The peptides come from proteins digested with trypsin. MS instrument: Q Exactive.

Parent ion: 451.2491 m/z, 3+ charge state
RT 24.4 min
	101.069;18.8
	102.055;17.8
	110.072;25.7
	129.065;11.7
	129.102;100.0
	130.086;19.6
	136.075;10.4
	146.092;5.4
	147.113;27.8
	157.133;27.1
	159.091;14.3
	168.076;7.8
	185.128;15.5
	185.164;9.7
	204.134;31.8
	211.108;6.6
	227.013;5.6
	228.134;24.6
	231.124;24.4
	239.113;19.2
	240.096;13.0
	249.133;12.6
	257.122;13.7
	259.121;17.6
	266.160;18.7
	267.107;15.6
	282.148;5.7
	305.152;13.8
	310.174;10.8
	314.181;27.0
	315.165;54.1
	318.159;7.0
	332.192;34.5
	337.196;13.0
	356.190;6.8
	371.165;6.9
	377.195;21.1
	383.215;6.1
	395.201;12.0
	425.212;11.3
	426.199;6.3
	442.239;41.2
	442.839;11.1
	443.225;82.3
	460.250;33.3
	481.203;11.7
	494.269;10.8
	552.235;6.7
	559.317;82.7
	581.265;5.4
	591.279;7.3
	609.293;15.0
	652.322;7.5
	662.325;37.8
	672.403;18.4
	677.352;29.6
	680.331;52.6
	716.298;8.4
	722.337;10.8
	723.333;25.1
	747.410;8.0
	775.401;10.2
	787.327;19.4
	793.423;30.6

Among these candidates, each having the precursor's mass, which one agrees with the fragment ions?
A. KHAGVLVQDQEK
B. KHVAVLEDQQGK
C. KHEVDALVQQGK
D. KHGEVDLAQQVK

Best fit: C

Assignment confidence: secure, 99%
Annotation: Q immonium = 101.069, E immonium = 102.055, H immonium = 110.072, y1-H2O = 129.102, y1-NH3 = 130.086, y1 = 147.113, internal-AL-CO = 157.133, internal-AL = 185.128, y2 = 204.134, internal-VQ = 228.134, internal-HE-CO = 239.113, b2-NH3 = 249.133, internal-QQ = 257.122, b2 = 266.160, internal-HE = 267.107, b5++ = 305.152, y3-H2O = 314.181, y3-NH3 = 315.165, y3 = 332.192, internal-VQQ = 356.190, b3-H2O = 377.195, b3 = 395.201, y4-H2O = 442.239, y4-NH3 = 443.225, y4 = 460.250, internal-HEVD = 481.203, b4 = 494.269, y5 = 559.317, b5-H2O = 591.279, b5 = 609.293, b6-H2O = 662.325, y6 = 672.403, b6 = 680.331, b7-H2O = 775.401, b7 = 793.423